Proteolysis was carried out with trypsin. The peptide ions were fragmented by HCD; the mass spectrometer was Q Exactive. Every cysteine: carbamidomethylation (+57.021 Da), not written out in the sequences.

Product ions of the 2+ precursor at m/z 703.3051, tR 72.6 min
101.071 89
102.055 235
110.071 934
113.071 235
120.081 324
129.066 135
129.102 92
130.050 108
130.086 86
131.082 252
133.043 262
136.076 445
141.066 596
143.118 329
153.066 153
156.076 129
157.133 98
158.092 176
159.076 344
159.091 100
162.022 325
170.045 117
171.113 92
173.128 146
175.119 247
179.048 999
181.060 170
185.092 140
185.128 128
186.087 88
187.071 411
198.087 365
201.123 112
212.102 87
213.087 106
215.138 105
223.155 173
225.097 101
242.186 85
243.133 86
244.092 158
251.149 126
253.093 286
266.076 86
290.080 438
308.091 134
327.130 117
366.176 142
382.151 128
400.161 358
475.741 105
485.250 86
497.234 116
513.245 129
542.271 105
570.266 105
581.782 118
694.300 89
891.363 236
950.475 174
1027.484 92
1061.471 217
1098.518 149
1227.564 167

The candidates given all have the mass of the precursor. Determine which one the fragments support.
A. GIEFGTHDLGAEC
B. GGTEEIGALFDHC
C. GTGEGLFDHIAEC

Candidate C.

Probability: 0.99
Ion assignments: y1+ = 179.048 | H immonium = 110.071 | b2-H2O+ = 141.066 | y2-H2O+ = 290.080 | int. GE = 187.071 | b3-H2O+ = 198.087 | int. FDH = 400.161 | b2+ = 159.076 | int. GL-CO = 143.118 | F immonium = 120.081 | int. DH = 253.093 | C(cam) immonium = 133.043 | a2+ = 131.082 | y7+ = 891.363 | E immonium = 102.055 | y9+ = 1061.471 | int. HI-CO = 223.155 | b12+ = 1227.564 | int. GEG = 244.092 | b11+ = 1098.518 | int. DHI = 366.176 | y2+ = 308.091 | int. LFDH = 513.245 | int. IA = 185.128 | int. HI = 251.149 | b4-H2O+ = 327.130 | b6-H2O+ = 497.234 | int. DH-CO = 225.097 | int. IA-CO = 157.133 | int. GL = 171.113 | b10+ = 1027.484 | prec-H2O++ = 694.300